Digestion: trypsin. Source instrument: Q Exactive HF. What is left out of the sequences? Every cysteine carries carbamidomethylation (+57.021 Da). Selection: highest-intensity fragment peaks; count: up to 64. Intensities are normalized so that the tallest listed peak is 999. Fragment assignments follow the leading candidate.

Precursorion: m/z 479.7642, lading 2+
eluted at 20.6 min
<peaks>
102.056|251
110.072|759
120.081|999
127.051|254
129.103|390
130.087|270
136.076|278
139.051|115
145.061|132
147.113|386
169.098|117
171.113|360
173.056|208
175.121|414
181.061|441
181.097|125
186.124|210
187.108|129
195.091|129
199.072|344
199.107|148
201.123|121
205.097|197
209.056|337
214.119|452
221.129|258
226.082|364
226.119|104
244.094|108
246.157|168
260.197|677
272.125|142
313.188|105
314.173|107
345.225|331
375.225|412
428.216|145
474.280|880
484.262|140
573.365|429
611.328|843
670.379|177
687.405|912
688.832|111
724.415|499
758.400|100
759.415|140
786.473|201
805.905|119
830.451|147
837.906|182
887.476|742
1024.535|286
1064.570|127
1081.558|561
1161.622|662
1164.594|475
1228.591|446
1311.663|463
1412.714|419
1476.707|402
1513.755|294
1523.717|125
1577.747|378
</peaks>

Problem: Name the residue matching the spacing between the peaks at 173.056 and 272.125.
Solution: The gap amounts to 99.069; the matching residue is valine (V) at residue mass 99.068.

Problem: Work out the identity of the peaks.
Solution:
- y_1-H2O+, 129.10
- y_1-NH3+, 130.09
- a_2+, 145.06
- y_1+, 147.11
- b_2+, 173.06
- y_2+, 260.20
- b_3+, 272.13
- y_3+, 375.23
- y_5+, 573.37
- y_6-NH3+, 670.38
- y_6+, 687.41
- y_7+, 786.47

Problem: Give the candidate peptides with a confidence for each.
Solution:
  GDVNVVDLK, probability 99%
Probable second peptide in the scan: ENPTTFM[+15.9949]GHYLHEVAR (4+), giving y_1+ 175.12, b_2+ 244.09, y_2+ 246.16, y_3+ 345.23, y_5+ 611.33, y_6+ 724.42, y_7+ 887.48, y_8+ 1024.54, y_9+ 1081.56, y_10+ 1228.59, y_12+ 1476.71, y_13+ 1577.75